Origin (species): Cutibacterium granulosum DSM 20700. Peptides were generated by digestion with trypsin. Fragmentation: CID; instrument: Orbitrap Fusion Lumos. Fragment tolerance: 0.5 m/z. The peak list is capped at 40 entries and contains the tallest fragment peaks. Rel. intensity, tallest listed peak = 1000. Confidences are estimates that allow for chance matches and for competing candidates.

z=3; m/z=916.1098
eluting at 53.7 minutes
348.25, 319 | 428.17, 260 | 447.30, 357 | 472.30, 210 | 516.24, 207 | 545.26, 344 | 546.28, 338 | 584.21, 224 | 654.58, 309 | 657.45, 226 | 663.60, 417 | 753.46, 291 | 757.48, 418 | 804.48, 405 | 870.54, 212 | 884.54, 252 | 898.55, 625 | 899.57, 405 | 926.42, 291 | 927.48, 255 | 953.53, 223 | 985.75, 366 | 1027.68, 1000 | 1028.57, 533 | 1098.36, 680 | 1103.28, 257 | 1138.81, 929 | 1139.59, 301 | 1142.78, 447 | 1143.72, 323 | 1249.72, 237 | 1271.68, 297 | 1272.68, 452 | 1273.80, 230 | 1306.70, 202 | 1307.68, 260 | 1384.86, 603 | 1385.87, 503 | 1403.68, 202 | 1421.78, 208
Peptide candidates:
  TATFMPKPIFGDN(deam)GSGMHVHSSLWK (confidence 55%)
Observed mass: 2745.308 Da
Identified fragments: y3-H2O+ = 428.17; y4-NH3+ = 516.24; y18+++ = 657.45; y12++ = 663.60; y6+ = 757.48; y18++ = 985.75; y20++ = 1098.36; b12+ = 1306.70; y12-H2O+ = 1307.68; b13-H2O+ = 1403.68; b13+ = 1421.78